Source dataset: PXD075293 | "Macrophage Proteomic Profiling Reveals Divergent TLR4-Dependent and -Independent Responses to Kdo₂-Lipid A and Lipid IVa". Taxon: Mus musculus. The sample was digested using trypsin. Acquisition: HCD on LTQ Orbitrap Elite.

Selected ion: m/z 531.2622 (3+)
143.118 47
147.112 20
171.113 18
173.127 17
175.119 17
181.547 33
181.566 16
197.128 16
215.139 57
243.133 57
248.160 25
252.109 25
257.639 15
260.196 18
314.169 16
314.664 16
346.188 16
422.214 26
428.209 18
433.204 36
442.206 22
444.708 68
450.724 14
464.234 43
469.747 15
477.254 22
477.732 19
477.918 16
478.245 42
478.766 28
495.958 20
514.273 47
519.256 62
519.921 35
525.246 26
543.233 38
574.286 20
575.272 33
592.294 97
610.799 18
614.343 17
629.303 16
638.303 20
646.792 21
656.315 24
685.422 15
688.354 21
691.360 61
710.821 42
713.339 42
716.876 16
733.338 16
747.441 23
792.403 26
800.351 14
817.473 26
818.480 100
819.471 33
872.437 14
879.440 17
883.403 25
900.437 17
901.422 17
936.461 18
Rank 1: NHGFSLGSTVQSETK
Assignment confidence: secure, 99%
Modifications: none | Elemental formula: C67H106N20O25 | Calculated mass: 1590.7638 Da | Protein's organism: Mus musculus | Order not fixed by the main ion series: N1-H2, G3-S5, S12-E13
Peak identities: 147.112 y1, 248.160 y2, 252.109 b2, 346.188 y6^2+, 442.206 b9-H2O^2+, 464.234 y4, 543.233 b5, 574.286 y5-H2O, 575.272 y5-NH3, 592.294 y5, 638.303 b6-H2O, 656.315 b6, 691.360 y6, 713.339 b7, 792.403 y7, 879.440 y8, 883.403 b9-H2O, 901.422 b9, 936.461 y9